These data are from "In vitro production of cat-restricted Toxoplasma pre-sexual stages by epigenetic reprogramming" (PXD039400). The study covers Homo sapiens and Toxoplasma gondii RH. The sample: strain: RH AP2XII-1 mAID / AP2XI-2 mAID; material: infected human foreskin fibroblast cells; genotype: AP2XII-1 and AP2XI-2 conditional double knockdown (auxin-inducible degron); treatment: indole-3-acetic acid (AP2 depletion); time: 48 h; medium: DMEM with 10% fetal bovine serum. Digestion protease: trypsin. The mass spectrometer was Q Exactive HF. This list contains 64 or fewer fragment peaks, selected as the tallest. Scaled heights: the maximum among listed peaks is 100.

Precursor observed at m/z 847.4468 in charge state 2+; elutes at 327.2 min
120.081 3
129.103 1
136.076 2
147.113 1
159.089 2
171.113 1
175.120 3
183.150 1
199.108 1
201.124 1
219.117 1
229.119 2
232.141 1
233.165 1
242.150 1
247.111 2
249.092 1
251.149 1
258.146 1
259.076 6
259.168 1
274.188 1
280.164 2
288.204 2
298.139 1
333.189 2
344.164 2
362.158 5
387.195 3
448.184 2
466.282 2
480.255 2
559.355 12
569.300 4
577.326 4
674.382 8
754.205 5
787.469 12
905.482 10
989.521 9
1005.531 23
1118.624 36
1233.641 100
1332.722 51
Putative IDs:
1. LTM[Oxidation]VDLW[Dioxidation]LDLLTGR - 90%
Modifications: oxidation on M3 and dioxidation on W7; Monoisotopic mass: 1692.8757 Da; Precursor mass error: +2.0 ppm; Bond coverage: 10 of 13; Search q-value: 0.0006; Order not shown by the fragments: L1-M3
Peaks accounted for: y10 (1233.641); y11 (1332.722); y9 (1118.624); y8 (1005.531); y7 (787.469); y5 (559.355); y6 (674.382); y1 (175.120); y3 (333.189); imm W (159.089); b3-H2O (344.164); int(DL) (229.119); int(M[Oxidation]V) (247.111); int(M[Oxidation]V-CO) (219.117); int(DL-CO) (201.124); int(TM[Oxidation]) (249.092); y2 (232.141)